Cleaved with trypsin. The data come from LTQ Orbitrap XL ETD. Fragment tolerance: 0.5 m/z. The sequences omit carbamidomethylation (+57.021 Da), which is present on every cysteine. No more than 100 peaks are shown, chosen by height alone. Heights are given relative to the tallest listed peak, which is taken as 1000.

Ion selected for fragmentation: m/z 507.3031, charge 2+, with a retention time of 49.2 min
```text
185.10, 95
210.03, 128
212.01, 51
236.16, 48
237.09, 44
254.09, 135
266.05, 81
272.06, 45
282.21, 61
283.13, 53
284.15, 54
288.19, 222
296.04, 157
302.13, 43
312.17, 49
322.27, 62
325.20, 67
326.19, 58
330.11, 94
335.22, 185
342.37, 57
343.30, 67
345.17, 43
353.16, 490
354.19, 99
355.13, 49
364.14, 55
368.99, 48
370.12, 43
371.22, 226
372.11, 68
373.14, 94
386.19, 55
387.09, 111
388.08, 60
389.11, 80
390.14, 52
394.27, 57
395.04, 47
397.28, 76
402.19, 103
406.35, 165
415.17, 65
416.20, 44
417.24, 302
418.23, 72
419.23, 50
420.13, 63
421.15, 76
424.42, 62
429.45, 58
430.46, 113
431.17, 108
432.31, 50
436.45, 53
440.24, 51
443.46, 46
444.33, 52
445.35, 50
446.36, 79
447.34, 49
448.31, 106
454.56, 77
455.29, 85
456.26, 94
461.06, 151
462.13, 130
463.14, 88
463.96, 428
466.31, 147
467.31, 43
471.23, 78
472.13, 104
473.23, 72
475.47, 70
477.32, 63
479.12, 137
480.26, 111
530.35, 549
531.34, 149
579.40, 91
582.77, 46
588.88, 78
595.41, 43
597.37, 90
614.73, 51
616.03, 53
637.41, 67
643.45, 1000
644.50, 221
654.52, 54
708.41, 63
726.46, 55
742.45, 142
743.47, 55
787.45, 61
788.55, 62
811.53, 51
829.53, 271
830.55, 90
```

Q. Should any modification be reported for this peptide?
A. None to report.

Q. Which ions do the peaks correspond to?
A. 288.19 y2 +LR, 417.24 y3 +E, 530.35 y4 +L, 643.45 y5 +L, 742.45 y6 +V, 829.53 y7 +S, 463.96 y8^2+ +P, 185.10 b2 +SP, 272.06 b3 +S, 371.22 b4 +V, 597.37 b6 +LL, 726.46 b7 +E, 254.09 b3-H2O, 353.16 b4-H2O, 466.31 b5-H2O, 579.40 b6-H2O, 708.41 b7-H2O, 456.26 a5, 354.19 b4-H2O iso1, 372.11 b4 iso1, 418.23 y3 iso1, 467.31 b5-H2O iso1, 531.34 y4 iso1, 644.50 y5 iso1, 743.47 y6 iso1, 830.55 y7 iso1

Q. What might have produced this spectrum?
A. SPSVLLELR
Confidence in the match: very strong, 99%